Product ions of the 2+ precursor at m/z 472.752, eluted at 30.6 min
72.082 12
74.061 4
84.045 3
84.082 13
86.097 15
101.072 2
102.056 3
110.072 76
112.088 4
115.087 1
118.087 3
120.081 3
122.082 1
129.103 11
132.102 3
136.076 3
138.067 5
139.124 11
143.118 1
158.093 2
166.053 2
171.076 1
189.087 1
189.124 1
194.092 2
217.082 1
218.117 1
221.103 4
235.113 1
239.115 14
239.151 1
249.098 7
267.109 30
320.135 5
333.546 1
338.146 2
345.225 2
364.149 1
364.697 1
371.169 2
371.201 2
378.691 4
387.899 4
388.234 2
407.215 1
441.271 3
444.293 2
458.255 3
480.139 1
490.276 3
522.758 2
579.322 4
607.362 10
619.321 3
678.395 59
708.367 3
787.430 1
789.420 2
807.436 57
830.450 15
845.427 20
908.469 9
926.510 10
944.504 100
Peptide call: HEAYVRAV
Posterior probability: 99%
Other candidates: none close
Calculated mass: 943.4876 Da | Bonds covered: 7 of 7 | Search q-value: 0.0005 | Species: Homo sapiens
Fragment matches:
ion	m/z
imm. V	72.082
imm. E-H2O	84.045
imm. E	102.056
imm. H	110.072
imm. R-NH3	112.088
y1	118.087
imm. Y	136.076
y2	189.124
a2	239.115
b2-H2O	249.098
b2	267.109
b3-H2O	320.135
b3	338.146
y3	345.225
int EAY	364.149
b6^2	378.691
y4	444.293
int AYVR	490.276
y5	607.362
y6	678.395
y7-H2O	789.420
y7	807.436

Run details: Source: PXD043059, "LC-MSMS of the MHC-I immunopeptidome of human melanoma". Organism: Homo sapiens. Recorded for this sample: extract: MHC class I immunoprecipitated peptides. Digestion protocol: none (no protease). Source instrument: orbitrap.